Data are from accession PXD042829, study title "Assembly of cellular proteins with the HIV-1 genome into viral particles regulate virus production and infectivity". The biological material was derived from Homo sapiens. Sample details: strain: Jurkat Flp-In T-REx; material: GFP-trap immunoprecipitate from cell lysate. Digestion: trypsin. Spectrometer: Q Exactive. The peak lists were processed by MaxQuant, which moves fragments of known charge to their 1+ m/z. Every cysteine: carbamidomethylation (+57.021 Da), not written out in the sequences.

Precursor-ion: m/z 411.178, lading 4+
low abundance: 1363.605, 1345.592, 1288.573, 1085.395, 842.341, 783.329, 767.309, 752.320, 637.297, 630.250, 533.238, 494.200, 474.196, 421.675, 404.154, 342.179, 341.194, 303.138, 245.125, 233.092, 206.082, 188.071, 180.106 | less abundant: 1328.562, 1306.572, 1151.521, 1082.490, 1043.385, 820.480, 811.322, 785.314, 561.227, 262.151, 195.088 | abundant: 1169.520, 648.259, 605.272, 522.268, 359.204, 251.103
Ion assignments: 180.106 (y3++) | 195.088 (int. GH) | 245.125 (y2-NH3) | 251.103 (a2) | 262.151 (y2) | 341.194 (y3-H2O) | 342.179 (y3-NH3) | 359.204 (y3) | 474.196 (int. SRDD) | 494.200 (b9-H2O++) | 522.268 (y4) | 533.238 (y9-NH3++) | 637.297 (y5) | 752.320 (y6) | 1082.490 (y9) | 1151.521 (y10-H2O) | 1169.520 (y10) | 1288.573 (y11-H2O) | 1306.572 (y11) | 1345.592 (y12-H2O) | 1363.605 (y12)
Plausible peptides: {"DYGHSSSRDDYPSR": 0.99}
Formula: C67H96N22O27
Calculated monoisotopic mass: 1640.6815 Da
Explained intensity: 64%
Bond coverage: 9 of 13
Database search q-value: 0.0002
Precursor neutral mass: 1640.683 Da